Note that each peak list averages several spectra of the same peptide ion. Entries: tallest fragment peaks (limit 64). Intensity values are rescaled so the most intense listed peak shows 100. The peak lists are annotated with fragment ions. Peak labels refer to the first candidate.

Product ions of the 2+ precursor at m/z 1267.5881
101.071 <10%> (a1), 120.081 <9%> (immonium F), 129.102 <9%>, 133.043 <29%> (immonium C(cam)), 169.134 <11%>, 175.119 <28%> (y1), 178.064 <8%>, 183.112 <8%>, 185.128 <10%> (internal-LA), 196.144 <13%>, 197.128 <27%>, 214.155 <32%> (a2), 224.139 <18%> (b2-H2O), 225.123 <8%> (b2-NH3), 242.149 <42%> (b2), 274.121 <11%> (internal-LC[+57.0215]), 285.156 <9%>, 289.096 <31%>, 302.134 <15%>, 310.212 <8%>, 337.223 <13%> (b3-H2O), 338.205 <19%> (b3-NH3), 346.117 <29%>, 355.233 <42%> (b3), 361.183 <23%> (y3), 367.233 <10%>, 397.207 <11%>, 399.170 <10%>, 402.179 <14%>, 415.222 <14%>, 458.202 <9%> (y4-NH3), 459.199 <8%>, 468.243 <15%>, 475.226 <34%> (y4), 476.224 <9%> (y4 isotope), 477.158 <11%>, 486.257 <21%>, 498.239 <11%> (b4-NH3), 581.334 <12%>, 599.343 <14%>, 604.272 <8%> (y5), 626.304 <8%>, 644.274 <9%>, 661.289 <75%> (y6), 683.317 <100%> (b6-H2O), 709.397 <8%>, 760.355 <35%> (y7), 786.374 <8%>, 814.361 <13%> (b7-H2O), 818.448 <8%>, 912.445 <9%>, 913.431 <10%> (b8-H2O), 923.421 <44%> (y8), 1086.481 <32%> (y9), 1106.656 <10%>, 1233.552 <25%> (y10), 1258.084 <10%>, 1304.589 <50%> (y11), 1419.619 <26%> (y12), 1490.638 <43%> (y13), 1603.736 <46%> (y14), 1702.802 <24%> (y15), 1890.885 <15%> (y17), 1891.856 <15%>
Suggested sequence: QLLC[+57.0215]Q[+0.9840]GMVLADAFYYVGENGER
ID confidence: 98%
Other candidates: -
Modified residues: carbamidomethylation on C4 and deamidation on Q5
Elemental formula: C111H168N28O36S2
From protein: Leucine--tRNA ligase (leuS, P07813)
Stretches of unproven order: Q1-L2, C4-Q5, G6-M7, G20-E21

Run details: The biological source of the sample is Escherichia coli. Which fragmentation method? HCD.